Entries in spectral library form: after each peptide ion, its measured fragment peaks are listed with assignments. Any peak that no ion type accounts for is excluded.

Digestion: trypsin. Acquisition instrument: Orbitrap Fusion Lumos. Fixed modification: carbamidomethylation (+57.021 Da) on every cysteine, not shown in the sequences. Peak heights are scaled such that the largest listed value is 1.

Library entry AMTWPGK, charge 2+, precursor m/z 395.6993
301.186 → 1.00 (y3)
127.086 → 0.58 (int(PG-CO))
175.090 → 0.31 (a2)
204.134 → 0.16 (y2)
147.113 → 0.11 (y1)
487.265 → 0.08 (y4)
129.102 → 0.07 (y1-H2O)
588.315 → 0.06 (y5)
203.085 → 0.06 (b2)
104.053 → 0.05 (immonium M)
159.092 → 0.05 (immonium W)
288.134 → 0.05 (int(TW))
260.139 → 0.05 (int(TW-CO))
155.081 → 0.05 (int(PG))
283.176 → 0.05 (y3-H2O)
130.086 → 0.04 (y1-NH3)
186.124 → 0.03 (y2-H2O)
719.352 → 0.02 (y6)
270.123 → 0.02 (int(TW-H2O))
304.131 → 0.02 (b3)
470.243 → 0.01 (y4-NH3)
Reliability: 0.99